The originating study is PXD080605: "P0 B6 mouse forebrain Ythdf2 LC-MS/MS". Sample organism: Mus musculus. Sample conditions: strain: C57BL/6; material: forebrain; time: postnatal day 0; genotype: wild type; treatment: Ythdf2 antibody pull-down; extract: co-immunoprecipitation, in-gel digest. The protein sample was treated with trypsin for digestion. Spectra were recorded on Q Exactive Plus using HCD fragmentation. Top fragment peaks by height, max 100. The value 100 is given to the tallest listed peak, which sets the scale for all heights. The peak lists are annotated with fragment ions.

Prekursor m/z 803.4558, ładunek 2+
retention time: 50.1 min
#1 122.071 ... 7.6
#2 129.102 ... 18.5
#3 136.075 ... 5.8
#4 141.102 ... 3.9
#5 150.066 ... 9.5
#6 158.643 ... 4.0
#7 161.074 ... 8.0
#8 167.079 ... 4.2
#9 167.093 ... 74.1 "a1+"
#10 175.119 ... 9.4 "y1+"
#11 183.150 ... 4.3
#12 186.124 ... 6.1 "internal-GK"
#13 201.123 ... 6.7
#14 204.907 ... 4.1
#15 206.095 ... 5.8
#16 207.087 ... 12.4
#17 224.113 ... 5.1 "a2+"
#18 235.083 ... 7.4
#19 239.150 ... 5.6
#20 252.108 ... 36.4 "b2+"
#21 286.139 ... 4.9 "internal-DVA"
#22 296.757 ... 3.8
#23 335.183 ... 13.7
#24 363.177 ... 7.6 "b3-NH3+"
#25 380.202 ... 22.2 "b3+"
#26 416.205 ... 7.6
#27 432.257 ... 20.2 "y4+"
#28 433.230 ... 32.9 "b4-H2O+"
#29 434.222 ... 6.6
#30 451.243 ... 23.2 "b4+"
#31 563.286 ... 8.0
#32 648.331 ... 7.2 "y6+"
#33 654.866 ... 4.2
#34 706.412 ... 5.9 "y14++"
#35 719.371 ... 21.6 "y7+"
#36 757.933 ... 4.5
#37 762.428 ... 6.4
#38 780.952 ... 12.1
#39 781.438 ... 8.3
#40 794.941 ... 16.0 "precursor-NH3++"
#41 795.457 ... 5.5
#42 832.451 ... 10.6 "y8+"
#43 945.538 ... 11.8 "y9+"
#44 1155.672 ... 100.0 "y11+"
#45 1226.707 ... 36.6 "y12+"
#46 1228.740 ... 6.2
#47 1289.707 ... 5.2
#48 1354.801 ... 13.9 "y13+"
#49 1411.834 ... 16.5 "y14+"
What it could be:
#1 (cam)-HGKAPILIATDVASR | 65%
#2 H(cam)GKAPILIATDVASR | 25%
Too few site-determining ions to place the modification firmly.
Protein: Probable ATP-dependent RNA helicase DDX5 (Ddx5, Q61656)
Location: 389-403
Species: Mus musculus